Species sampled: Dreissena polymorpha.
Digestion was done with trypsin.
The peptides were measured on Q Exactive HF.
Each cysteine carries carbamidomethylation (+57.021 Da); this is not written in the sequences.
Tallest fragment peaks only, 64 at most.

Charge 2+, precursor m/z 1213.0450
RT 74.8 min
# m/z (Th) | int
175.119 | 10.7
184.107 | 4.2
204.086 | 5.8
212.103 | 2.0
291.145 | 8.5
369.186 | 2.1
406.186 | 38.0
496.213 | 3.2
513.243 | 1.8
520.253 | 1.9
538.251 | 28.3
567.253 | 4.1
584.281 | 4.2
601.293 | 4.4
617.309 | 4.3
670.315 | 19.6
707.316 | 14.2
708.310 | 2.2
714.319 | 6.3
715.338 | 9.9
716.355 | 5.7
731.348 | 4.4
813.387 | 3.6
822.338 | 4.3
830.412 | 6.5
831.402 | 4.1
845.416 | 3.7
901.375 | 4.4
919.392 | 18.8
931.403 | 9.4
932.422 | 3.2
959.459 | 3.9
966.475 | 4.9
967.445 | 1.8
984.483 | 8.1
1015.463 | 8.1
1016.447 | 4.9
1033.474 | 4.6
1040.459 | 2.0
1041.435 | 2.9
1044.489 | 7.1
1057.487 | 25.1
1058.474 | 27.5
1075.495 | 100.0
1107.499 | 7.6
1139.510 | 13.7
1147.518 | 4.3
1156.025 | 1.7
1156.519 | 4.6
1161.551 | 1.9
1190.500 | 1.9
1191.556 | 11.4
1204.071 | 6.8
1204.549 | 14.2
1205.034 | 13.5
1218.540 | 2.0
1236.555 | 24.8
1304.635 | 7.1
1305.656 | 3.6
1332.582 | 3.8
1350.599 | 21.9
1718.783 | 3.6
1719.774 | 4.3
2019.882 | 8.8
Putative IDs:
- NPPGFAFVEFEDPRDVSDACR (confident, 99%)
Mods: only the fixed ones
Elemental formula: C106H153N29O35S
Monoisotopic mass: 2424.0805 Da
Matched intensity: 59%
Backbone bonds with an ion: 12 of 20
Source protein: RRM domain-containing protein (DPMN_015125, A0A9D4NC80)
Protein positions: 42-62
Order taken from the database: P3-F5, F10-D12, P13-R14, V16-D18, A19-C20
Identified fragments: 175.119 y1; 184.107 a2; 212.103 b2; 291.145 b3-H2O; 369.186 int(DPR); 406.186 y3; 496.213 b5-NH3; 513.243 b5; 520.253 int(PGFAF); 567.253 b6-NH3; 584.281 b6; 617.309 int(PPGFAF); 670.315 int(PRDVSD); 707.316 y6; 714.319 b7-NH3; 731.348 b7; 813.387 b8-NH3; 822.338 y7; 830.412 b8; 959.459 b9; 1057.487 y9-H2O; 1058.474 y9-NH3; 1075.495 y9; 1107.499 y19^2; 1147.518 y20-NH3^2; 1156.025 y20^2; 1218.540 b11-NH3; 1332.582 b12-H2O; 1350.599 b12; 1718.783 b15; 1719.774 b15+i; 2019.882 b18